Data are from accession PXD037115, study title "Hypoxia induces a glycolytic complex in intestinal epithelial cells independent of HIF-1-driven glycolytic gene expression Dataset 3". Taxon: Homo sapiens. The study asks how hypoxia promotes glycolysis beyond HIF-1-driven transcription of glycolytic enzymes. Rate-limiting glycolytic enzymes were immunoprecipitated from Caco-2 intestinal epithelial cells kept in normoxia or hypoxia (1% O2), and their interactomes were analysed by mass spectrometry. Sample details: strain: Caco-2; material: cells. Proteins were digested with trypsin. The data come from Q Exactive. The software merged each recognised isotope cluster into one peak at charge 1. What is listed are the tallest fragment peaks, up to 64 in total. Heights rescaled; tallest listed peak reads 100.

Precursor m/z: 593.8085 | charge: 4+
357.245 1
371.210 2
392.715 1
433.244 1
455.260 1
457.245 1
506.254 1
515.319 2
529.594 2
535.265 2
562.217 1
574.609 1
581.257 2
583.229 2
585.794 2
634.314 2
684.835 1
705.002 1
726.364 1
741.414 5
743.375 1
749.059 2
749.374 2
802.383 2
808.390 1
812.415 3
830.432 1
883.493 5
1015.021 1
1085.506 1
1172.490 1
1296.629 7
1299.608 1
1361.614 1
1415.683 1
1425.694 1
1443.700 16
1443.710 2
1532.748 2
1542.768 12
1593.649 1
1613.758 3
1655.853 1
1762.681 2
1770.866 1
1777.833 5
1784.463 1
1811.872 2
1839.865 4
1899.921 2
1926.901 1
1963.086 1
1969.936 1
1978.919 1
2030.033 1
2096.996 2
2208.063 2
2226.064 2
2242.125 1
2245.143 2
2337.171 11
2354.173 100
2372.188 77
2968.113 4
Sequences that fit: no reliable match
Observed mass: 2371.205 Da